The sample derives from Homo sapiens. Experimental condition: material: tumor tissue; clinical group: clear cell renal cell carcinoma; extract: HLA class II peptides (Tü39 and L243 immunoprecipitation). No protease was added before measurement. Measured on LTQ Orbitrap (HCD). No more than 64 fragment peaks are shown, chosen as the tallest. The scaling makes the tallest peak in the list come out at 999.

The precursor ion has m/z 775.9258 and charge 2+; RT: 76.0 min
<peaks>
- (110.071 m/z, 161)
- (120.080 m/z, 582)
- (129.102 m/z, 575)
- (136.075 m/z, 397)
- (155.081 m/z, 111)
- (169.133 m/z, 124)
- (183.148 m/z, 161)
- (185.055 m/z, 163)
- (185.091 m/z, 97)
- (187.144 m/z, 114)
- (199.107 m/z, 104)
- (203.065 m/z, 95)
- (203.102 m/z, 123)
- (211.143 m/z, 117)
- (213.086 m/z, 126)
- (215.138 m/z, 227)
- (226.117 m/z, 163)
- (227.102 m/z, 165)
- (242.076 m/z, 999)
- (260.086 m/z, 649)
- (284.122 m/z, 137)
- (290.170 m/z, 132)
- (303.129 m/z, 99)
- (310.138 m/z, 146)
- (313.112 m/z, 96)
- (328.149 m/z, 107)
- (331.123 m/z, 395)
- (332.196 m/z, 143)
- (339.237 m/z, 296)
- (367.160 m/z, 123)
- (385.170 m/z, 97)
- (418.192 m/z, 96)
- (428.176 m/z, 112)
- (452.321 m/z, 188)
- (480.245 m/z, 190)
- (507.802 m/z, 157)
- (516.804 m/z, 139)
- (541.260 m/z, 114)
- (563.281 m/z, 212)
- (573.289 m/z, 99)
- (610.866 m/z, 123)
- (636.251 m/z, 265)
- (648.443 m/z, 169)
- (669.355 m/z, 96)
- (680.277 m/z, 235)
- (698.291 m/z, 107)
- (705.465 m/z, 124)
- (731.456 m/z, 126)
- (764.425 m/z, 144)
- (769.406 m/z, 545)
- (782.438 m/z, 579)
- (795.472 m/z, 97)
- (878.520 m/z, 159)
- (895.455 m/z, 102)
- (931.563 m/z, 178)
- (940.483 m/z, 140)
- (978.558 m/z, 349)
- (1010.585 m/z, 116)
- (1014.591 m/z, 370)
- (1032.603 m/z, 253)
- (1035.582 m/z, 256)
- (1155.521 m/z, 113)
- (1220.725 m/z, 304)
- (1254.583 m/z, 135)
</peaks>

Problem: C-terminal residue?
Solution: Glycine, i.e. G.

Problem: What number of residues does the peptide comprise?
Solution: 16 amino acid residues.

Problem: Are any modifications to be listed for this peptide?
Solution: Nope.

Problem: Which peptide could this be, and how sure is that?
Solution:
  DSGAPIKIPVGPETLG - 0.99

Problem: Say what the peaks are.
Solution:
m/z 290.170: y3
m/z 573.289: y6
m/z 769.406: y8
m/z 1010.585: y10
m/z 1220.725: y12
m/z 610.866: y12++
m/z 203.065: b2
m/z 260.086: b3
m/z 331.123: b4
m/z 428.176: b5
m/z 541.260: b6
m/z 669.355: b7
m/z 782.438: b8
m/z 978.558: b10
m/z 1035.582: b11
m/z 185.055: b2-H2O
m/z 242.076: b3-H2O
m/z 313.112: b4-H2O
m/z 764.425: b8-H2O
m/z 303.129: a4
m/z 226.117: int GAP
m/z 284.122: int GPE
m/z 310.138: int PET-H2O
m/z 328.149: int PET
m/z 339.237: int PIK
m/z 385.170: int GPET
m/z 452.321: int PIKI
m/z 480.245: int PVGPE
m/z 648.443: int PIKIPV

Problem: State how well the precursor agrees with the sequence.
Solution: Referenced to the computed m/z of 775.9249, the error is +1.2 ppm.

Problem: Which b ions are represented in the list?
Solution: b2, b3, b4, b5, b6, b7, b8, b10 and b11.

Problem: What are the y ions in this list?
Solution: y3, y6, y8, y10 and y12.